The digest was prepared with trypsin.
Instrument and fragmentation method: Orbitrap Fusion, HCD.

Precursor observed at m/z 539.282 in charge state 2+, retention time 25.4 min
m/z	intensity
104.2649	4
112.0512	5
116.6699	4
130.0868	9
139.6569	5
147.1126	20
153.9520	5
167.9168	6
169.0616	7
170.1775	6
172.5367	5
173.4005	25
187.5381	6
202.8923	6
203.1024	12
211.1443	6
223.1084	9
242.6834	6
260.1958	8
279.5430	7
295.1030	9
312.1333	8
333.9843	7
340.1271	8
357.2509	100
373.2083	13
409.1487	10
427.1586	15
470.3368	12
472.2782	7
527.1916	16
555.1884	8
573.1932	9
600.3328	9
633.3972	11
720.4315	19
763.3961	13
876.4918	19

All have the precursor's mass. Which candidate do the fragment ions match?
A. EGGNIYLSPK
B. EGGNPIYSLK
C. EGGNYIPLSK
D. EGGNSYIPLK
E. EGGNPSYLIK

D fits best.

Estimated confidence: 0.99
Ion assignments:
- y1-NH3, 130.0868
- y1, 147.1126
- b2-H2O, 169.0616
- int IP, 211.1443
- y2, 260.1958
- b4-H2O, 340.1271
- y3, 357.2509
- b5-H2O, 427.1586
- y4, 470.3368
- y5, 633.3972
- y6, 720.4315